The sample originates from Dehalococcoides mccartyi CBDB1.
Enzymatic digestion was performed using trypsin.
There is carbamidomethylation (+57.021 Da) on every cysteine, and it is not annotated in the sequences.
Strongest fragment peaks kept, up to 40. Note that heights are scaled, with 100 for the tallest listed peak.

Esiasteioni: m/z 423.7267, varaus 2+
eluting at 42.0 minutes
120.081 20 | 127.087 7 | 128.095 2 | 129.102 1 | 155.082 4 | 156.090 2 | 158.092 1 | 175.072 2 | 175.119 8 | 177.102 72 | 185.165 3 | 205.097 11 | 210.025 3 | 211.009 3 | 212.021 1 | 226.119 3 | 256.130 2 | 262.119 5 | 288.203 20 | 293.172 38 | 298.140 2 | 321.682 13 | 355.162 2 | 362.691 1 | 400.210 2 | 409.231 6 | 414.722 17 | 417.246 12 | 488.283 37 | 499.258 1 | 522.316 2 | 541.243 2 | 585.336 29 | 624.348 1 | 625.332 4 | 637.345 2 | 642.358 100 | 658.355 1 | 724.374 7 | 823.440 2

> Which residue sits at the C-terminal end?
Arginine, written R.

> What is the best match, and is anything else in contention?
GFGPAEIR (prob. 99%)

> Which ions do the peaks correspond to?
175.119: y1, 288.203: y2, 417.246: y3, 488.283: y4, 585.336: y5, 293.172: y5 2+, 642.358: y6, 321.682: y6 2+, 205.097: b2, 262.119: b3, 158.092: y1-NH3, 624.348: y6-H2O, 625.332: y6-NH3, 541.243: b6-H2O, 177.102: a2, 414.722: parent-H2O 2+, 127.087: int(GP-CO), 155.082: int(GP), 226.119: int(GPA), 298.140: int(PAE), 355.162: int(GPAE), 120.081: immonium F

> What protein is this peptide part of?
Serine hydroxymethyltransferase (glyA, Q3ZZG3), residues 368 to 375.